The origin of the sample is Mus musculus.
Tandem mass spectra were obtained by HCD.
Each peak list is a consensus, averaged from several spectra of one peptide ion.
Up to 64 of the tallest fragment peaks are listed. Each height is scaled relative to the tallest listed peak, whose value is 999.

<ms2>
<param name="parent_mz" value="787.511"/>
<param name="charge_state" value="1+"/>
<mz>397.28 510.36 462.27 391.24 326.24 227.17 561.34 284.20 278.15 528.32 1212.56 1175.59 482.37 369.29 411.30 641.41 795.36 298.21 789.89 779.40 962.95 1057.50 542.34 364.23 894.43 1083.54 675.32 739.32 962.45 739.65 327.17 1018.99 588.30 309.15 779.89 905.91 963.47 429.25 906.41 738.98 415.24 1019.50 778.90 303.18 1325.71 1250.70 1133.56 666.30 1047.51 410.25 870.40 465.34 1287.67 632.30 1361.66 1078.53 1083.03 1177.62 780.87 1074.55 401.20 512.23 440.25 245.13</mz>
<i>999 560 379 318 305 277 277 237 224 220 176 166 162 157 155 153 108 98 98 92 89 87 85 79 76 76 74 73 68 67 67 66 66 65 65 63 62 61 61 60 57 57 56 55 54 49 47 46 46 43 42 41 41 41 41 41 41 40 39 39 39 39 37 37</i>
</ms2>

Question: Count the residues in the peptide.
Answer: 7 amino acid residues.

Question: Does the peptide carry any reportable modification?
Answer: Negative.

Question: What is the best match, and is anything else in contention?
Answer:
  IIVAIMK, probability 0.99

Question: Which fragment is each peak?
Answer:
397.28 → b4
510.36 → b5
462.27 → y4
391.24 → y3
326.24 → b3
227.17 → b2
561.34 → y5
284.20 → int(IVA)
278.15 → y2
482.37 → a5
369.29 → a4
641.41 → b6
415.24 → int(VAIM)
245.13 → int(IM)

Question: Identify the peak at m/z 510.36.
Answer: m/z 510.36 is due to b5, that is, the first 5 residues (IIVAI), charge 1+.

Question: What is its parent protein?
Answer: Olfactory receptor 1M1 (Or1m1, Q8VFM9), residues 221 to 227.

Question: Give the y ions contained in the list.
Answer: y2, y3, y4 and y5.